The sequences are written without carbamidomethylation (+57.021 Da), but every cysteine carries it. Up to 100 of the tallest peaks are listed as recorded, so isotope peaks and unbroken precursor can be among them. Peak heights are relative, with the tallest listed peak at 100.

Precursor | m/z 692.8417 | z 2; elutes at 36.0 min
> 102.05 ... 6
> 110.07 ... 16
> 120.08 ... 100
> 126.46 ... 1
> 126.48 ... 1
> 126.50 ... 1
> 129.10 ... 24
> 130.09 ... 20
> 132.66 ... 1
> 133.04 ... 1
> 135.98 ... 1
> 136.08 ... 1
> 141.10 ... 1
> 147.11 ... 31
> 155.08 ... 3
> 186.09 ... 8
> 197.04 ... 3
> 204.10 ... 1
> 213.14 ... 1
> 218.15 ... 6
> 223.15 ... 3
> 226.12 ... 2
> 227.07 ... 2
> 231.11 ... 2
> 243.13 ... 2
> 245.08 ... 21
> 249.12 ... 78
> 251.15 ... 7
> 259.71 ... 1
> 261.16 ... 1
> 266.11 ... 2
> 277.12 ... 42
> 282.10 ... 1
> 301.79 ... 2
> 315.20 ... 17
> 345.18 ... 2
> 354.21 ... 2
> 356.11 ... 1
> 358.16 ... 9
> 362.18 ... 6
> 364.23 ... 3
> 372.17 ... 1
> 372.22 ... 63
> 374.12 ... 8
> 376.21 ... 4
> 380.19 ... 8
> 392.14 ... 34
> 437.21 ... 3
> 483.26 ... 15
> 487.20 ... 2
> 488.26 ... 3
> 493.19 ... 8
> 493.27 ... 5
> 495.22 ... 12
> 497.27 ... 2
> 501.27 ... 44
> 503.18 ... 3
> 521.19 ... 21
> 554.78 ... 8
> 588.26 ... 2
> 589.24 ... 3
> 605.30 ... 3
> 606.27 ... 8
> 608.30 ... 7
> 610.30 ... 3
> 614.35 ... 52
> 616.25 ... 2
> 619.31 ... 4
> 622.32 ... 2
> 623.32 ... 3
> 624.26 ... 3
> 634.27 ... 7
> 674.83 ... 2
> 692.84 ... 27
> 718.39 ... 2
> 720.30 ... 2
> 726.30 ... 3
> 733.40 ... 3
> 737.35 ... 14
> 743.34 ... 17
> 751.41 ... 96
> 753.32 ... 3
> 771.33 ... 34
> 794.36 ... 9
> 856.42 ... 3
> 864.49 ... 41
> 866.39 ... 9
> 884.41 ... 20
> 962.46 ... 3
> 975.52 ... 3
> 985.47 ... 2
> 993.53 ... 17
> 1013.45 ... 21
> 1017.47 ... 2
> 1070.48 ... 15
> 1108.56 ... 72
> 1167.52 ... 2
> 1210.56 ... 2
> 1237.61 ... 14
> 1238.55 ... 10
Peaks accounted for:
| m/z | ion |
|---|---|
| 102.05 | Imm-E |
| 110.07 | Imm-H |
| 120.08 | Imm-F |
| 129.10 | y1-H2O |
| 130.09 | y1-NH3 |
| 147.11 | y1 |
| 155.08 | int. GP |
| 218.15 | y2 |
| 223.15 | int. LH-CO |
| 226.12 | int. GPA |
| 227.07 | int. ED-H2O |
| 243.13 | int. EL |
| 245.08 | int. ED |
| 249.12 | a2 |
| 251.15 | int. LH |
| 277.12 | b2 |
| 315.20 | y3 |
| 354.21 | y4-H2O |
| 358.16 | int. DEL |
| 362.18 | int. ELH-H2O |
| 364.23 | int. LHI |
| 372.22 | y4 |
| 376.21 | y7²⁺ |
| 380.19 | int. ELH |
| 392.14 | b3 |
| 437.21 | int. HIEG |
| 483.26 | y5-H2O |
| 487.20 | int. EDEL |
| 488.26 | y9-H2O²⁺ |
| 493.19 | a4 |
| 493.27 | int. ELHI |
| 495.22 | int. DELH |
| 497.27 | y9²⁺ |
| 501.27 | y5 |
| 503.18 | b4-H2O |
| 521.19 | b4 |
| 554.78 | y10²⁺ |
| 610.30 | y11-H2O²⁺ |
| 614.35 | y6 |
| 616.25 | b5-H2O |
| 619.31 | y11²⁺ |
| 634.27 | b5 |
| 692.84 | precursor²⁺ |
| 733.40 | y7-H2O |
| 743.34 | a6 |
| 751.41 | y7 |
| 753.32 | b6-H2O |
| 771.33 | b6 |
| 856.42 | a7 |
| 864.49 | y8 |
| 866.39 | b7-H2O |
| 884.41 | b7 |
| 975.52 | y9-H2O |
| 993.53 | y9 |
| 1013.45 | b8 |
| 1070.48 | b9 |
| 1108.56 | y10 |
| 1167.52 | b10 |
| 1237.61 | y11 |
| 1238.55 | b11 |
Sequence: FEDELHIEGPAK, 99%
Chemical formula: C62H93N15O21
Monoisotopic mass: 1383.6670 Da
Precursor mass error: +1.3 ppm
Intensity explained: 91%
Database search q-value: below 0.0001
Protein's organism: Sordaria macrospora
Neutral mass: 1383.669 Da

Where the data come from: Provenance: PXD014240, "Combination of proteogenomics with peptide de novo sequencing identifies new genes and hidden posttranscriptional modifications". The material is from Sordaria macrospora. Sample conditions: strain: R19027 (wild type); genotype: wild type; genome: PRJNA391581; material: mycelium; time: 7 days; medium: BMM liquid medium; method: trypsin digestion, pH 8. Peptides were generated by digestion with trypsin.